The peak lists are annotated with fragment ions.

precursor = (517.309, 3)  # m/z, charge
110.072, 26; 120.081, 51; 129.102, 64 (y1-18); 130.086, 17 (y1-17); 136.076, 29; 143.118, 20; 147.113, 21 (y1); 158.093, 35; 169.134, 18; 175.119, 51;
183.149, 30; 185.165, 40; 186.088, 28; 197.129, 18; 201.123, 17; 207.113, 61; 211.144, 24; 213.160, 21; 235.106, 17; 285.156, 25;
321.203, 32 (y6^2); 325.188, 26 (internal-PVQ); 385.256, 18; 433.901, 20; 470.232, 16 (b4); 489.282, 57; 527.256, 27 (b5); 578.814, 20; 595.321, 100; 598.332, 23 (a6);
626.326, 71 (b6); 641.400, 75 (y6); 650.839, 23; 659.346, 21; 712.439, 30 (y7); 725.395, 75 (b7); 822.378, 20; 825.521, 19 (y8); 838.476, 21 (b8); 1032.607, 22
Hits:
  RTPN(deam)GVVLAPVQLGK [fairly high, 95%]
Modifications: deamidation on N4; Elemental formula: C69H120N20O20; Share of listed intensity explained: 39%; Cleavages seen: 7 of 14; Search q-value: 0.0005

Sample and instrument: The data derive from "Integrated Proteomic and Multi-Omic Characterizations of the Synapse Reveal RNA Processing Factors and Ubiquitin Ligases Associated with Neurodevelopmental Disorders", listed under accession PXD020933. The study covers Homo sapiens and Mus musculus. The proteins underwent trypsin digestion. How were the spectra acquired? On Q Exactive, using HCD.